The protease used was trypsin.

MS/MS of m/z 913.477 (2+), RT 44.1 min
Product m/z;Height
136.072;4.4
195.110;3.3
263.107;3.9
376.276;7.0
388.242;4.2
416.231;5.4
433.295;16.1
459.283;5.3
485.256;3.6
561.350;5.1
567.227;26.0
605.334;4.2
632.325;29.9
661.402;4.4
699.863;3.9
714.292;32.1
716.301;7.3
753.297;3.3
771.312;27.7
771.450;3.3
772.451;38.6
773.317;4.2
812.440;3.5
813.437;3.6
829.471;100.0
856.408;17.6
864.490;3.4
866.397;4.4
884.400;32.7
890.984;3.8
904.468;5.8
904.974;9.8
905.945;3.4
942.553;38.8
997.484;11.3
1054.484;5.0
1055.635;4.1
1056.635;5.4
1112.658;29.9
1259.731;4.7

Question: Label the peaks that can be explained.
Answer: 376.276 -> y1 +K[TMT6plex], 433.295 -> y2 +G, 561.350 -> y4 +GA, 772.451 -> y6 +PN, 829.471 -> y7 +G, 942.553 -> y8 +L, 1055.635 -> y9 +L, 1112.658 -> y10 +G, 1259.731 -> y11 +F, 416.231 -> b2 +[TMT6plex]-GE, 567.227 -> b3 +C[Trioxidation], 714.292 -> b4 +F, 771.312 -> b5 +G, 884.400 -> b6 +L, 997.484 -> b7 +L, 812.440 -> y7-NH3, 753.297 -> b5-H2O, 866.397 -> b6-H2O, 388.242 -> a2, 856.408 -> a6, 904.468 -> p-H2O²⁺, 904.974 -> p-NH3²⁺, 813.437 -> y7-NH3+i, 1056.635 -> y9+i

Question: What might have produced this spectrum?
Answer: [TMT6plex]-GEC[Trioxidation]FGLLGPNGAGK[TMT6plex] (0.90)

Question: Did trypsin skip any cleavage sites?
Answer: No.

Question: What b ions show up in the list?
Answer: b2, b3, b4, b5, b6 and b7.

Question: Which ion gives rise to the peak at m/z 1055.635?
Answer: Peak at m/z 1055.635, assigned y9: the last 9 residues (LLGPNGAGK), charge 1+.

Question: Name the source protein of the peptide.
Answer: ABC transporter domain-containing protein (HaLaN_00946, A0A699YHH0, Haematococcus lacustris), residues 563 to 576 (shared; other genes: 1).